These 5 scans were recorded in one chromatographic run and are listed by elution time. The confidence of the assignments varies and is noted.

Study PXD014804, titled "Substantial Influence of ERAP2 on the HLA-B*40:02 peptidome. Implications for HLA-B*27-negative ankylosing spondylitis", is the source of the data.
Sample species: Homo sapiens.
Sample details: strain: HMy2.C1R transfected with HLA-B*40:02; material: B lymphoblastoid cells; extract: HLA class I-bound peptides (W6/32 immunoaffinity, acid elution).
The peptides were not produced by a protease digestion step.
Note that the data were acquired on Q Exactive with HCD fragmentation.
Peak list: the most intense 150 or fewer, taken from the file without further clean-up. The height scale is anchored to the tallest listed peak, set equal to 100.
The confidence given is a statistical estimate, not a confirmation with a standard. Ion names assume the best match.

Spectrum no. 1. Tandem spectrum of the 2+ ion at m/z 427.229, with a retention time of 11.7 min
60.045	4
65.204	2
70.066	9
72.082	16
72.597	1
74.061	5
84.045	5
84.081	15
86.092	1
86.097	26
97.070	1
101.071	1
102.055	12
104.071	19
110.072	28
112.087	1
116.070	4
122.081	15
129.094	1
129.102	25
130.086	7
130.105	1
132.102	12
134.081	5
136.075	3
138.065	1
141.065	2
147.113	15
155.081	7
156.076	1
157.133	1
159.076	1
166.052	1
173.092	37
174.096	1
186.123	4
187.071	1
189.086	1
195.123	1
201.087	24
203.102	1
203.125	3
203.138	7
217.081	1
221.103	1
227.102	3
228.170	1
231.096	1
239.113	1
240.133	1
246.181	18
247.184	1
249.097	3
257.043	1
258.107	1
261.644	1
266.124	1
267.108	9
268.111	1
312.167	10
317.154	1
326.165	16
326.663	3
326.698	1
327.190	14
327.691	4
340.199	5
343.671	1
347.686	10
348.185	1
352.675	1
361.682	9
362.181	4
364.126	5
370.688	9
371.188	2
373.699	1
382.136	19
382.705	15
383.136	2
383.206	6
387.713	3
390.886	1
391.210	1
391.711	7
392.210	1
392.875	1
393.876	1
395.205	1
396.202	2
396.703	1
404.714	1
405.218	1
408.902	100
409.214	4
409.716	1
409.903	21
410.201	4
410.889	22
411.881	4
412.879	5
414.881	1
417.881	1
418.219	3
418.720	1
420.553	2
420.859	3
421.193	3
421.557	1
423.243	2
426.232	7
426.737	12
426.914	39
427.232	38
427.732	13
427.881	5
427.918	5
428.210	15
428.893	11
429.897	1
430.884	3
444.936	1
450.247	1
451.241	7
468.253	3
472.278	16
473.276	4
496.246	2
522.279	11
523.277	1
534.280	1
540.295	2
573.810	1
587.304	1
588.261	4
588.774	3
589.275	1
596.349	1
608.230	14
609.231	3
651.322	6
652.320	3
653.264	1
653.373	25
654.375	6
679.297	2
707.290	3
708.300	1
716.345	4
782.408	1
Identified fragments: y1 132.102 | y2 203.138 | y3 340.199 | y4 468.253 | y5 596.349 | y6 653.373 | y6(2+) 327.190 | y7 782.408 | y7(2+) 391.711 | b2 201.087 | b3 258.107 | b6 651.322 | b6(2+) 326.165 | b7(2+) 361.682 | y4-H2O 450.247 | y7-H2O(2+) 382.705 | b5-H2O 496.246 | b6-H2O(2+) 317.154 | b7-H2O(2+) 352.675 | a2 173.092 | prec-H2O(2+) 418.219 | prec(2+) 427.232 | int(GKQH) 451.241 | imm(E-H2O) 84.045 | imm(K-NH3) 84.081 | imm(L/I) 86.097 | imm(Q) 101.071 | imm(E) 102.055 | imm(H) 110.072 | a2 iso1 174.096 | b6(2+) iso1 326.663 | y6(2+) iso1 327.691 | b7(2+) iso1 362.181 | y7-H2O(2+) iso1 383.206 | y7(2+) iso1 392.210 | prec-H2O(2+) iso1 418.720 | prec(2+) iso1 427.732 | b6 iso1 652.320 | y6 iso1 654.375
Ranking:
#1 AEGKQHAL: 99%
Bonds covered: 7 of 7
Precursor neutral mass: 852.443 Da
Stretches of unproven order: none

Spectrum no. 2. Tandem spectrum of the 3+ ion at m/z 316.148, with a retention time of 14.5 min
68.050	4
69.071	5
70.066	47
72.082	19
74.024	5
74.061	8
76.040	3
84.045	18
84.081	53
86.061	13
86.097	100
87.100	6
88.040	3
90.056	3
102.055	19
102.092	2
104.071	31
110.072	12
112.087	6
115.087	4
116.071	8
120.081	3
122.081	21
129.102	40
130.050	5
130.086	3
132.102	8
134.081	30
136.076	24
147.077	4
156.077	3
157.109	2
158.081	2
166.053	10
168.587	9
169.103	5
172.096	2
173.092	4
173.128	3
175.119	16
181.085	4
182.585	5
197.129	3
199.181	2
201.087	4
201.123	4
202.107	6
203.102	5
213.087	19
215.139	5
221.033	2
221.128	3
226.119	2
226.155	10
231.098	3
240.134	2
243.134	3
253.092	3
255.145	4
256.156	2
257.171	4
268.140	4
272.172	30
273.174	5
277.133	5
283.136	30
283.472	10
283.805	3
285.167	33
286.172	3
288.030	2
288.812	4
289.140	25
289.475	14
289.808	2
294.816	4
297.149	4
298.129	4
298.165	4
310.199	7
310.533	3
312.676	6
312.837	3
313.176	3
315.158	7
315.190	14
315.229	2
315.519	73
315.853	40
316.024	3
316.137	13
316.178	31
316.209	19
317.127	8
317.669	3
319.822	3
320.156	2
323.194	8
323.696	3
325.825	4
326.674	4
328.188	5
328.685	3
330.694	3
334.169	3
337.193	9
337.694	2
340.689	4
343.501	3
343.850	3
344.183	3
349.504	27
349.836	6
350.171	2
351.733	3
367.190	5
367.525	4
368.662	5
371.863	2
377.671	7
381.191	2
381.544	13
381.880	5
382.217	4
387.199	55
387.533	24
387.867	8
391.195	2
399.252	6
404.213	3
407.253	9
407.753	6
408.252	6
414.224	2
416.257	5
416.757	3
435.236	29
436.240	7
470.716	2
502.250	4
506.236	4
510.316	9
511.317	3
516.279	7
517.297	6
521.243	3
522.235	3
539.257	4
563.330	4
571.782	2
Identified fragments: y1 166.053 | b5 539.257 | b6(2+) 326.674 | b7(2+) 391.195 | y2-CH4SO 231.098 | y3-CH4SO 344.183 | b2-H2O 240.134 | b5-H2O 521.243 | b5-NH3 522.235 | prec-CH4SO(3+) 294.816 | imm(E-H2O) 84.045 | imm(K-NH3) 84.081 | imm(L/I) 86.097 | imm(E) 102.055 | imm(H) 110.072 | imm(L/I) iso1 87.100
Ranking:
#1 KEGHSLEM(ox): 70%
Precursor neutral mass: 945.422 Da

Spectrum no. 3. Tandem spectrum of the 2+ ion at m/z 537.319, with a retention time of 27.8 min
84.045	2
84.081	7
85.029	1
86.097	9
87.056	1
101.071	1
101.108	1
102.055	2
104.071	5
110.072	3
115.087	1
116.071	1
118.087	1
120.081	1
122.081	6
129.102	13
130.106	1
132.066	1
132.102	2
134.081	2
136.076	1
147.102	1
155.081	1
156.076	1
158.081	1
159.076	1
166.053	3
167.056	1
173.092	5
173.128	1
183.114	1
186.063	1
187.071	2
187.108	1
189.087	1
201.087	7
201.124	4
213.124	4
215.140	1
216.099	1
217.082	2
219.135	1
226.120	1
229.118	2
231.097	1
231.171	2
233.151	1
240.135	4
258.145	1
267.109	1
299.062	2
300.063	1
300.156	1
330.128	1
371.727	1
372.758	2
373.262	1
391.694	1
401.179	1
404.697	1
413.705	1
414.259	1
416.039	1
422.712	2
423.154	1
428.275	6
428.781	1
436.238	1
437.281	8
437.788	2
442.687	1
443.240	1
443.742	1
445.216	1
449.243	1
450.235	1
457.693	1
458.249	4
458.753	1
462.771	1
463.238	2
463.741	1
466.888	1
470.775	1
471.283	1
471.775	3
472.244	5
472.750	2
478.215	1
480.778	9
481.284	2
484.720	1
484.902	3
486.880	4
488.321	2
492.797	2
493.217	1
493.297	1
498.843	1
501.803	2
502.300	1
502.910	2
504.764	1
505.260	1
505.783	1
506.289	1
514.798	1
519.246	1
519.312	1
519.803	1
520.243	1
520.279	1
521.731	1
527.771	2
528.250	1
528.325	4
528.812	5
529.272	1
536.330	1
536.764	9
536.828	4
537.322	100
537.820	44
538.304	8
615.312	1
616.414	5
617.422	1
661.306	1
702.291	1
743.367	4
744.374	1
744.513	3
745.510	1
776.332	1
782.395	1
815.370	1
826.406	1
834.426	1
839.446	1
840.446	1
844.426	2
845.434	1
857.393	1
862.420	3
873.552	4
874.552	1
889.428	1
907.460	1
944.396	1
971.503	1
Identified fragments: y1 132.102 | y2 219.135 | y4 488.321 | y5 616.414 | y6 744.513 | y6(2+) 372.758 | y7 873.552 | y7(2+) 437.281 | y8(2+) 501.803 | b2 201.087 | b3 330.128 | b8(2+) 471.775 | y2-H2O 201.124 | y7-H2O(2+) 428.275 | y8-H2O(2+) 492.797 | b8-H2O(2+) 462.771 | a2 173.092 | prec-NH3(2+) 528.812 | prec(2+) 537.322 | imm(E-H2O) 84.045 | imm(K-NH3) 84.081 | imm(L/I) 86.097 | imm(K) 101.108 | imm(E) 102.055 | y6(2+) iso1 373.262 | y8-H2O(2+) iso1 493.297 | y8(2+) iso1 502.300 | prec(2+) iso1 537.820 | y5 iso1 617.422 | y6 iso1 745.510 | y7 iso1 874.552
Ranking:
#1 AEEKKRLSL: 99%
Bonds covered: 7 of 8
Precursor neutral mass: 1072.623 Da
Stretches of unproven order: R6-L7

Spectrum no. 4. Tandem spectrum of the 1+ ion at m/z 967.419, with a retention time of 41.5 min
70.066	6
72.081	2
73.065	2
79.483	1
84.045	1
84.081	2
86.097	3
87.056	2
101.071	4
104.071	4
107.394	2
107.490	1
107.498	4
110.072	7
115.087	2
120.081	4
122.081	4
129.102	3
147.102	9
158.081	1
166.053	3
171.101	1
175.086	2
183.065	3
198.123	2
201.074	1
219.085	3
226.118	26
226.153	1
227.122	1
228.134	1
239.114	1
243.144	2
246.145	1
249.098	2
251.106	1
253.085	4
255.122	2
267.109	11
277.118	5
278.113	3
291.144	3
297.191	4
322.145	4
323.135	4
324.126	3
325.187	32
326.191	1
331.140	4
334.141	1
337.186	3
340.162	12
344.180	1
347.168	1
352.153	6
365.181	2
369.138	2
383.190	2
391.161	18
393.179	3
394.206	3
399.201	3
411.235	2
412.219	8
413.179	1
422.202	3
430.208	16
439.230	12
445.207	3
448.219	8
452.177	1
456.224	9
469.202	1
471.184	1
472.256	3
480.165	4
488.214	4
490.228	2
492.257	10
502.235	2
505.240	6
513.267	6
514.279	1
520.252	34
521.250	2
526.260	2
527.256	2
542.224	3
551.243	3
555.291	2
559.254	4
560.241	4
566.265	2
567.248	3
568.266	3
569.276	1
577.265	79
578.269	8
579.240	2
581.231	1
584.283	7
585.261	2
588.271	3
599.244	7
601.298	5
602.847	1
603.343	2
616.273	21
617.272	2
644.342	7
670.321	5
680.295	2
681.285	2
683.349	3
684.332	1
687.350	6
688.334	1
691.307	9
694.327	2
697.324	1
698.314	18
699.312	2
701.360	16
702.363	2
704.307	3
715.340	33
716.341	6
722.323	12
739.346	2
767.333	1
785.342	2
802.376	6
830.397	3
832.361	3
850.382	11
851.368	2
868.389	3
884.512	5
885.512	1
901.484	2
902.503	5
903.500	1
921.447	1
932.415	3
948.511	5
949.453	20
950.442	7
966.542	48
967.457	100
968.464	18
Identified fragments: y1 166.053 | y2 253.085 | y3 352.153 | y5 577.265 | y6 691.307 | b2 277.118 | b3 391.161 | b4 488.214 | b5 616.273 | b6 715.340 | b7 802.376 | y3-H2O 334.141 | y5-CH4SO 513.267 | y5-H2O 559.254 | y5-NH3 560.241 | b4-NH3 471.184 | b5-NH3 599.244 | b6-H2O 697.324 | b6-NH3 698.314 | b7-NH3 785.342 | a6 687.350 | int(PQV) 325.187 | int(NPQ) 340.162 | int(PQVS) 412.219 | int(NPQV) 439.230 | int(ENPQ) 469.202 | imm(P) 70.066 | imm(V) 72.081 | imm(E-H2O) 84.045 | imm(N) 87.056 | imm(Q) 101.071 | imm(F) 120.081 | int(PQV) iso1 326.191 | y5 iso1 578.269 | b5 iso1 617.272 | b6-NH3 iso1 699.312 | b6 iso1 716.341
Ranking:
#1 FENPQVSM(ox): 99%
Bonds covered: 6 of 7
Precursor neutral mass: 966.412 Da
Stretches of unproven order: F1-E2

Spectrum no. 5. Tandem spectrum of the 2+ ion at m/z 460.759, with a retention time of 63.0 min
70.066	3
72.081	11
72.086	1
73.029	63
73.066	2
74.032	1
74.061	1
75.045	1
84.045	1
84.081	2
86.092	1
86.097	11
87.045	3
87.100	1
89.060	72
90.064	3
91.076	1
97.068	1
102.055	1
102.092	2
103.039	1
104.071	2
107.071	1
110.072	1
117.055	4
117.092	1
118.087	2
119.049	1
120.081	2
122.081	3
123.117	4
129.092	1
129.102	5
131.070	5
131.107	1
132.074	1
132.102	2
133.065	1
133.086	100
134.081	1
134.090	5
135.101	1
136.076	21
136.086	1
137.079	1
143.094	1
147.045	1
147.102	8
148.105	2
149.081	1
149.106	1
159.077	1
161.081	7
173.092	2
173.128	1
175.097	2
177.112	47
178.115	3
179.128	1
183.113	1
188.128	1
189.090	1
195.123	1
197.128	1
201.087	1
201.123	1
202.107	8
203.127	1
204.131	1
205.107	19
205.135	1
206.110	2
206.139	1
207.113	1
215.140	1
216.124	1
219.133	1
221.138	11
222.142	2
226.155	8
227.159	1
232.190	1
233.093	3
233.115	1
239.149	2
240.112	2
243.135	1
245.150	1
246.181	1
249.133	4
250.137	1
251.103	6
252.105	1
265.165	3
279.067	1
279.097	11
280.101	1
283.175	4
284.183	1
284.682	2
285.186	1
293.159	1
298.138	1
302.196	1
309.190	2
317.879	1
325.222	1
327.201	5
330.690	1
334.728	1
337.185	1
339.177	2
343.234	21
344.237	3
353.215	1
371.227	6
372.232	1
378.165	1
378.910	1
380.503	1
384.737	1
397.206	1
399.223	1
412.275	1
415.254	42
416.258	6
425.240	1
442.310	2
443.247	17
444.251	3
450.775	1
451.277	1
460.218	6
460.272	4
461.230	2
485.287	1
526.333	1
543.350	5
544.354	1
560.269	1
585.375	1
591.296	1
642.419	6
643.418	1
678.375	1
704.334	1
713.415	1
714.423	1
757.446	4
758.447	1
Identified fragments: y1 118.087 | y2 246.181 | y3 343.234 | y5 543.350 | y6 642.419 | y7 757.446 | b2 279.097 | b3 378.165 | y3-H2O 325.222 | b5-H2O 560.269 | a2 251.103 | imm(P) 70.066 | imm(V) 72.081 | imm(T) 74.061 | imm(K-NH3) 84.081 | imm(Y) 136.076 | imm(Y) iso1 137.079 | a2 iso1 252.105 | b2 iso1 280.101 | y3 iso1 344.237 | y5 iso1 544.354 | y6 iso1 643.418 | y7 iso1 758.447
Ranking:
#1 YDVTVPKV: 99%
Bonds covered: 6 of 7
Precursor neutral mass: 919.503 Da
Stretches of unproven order: T4-V5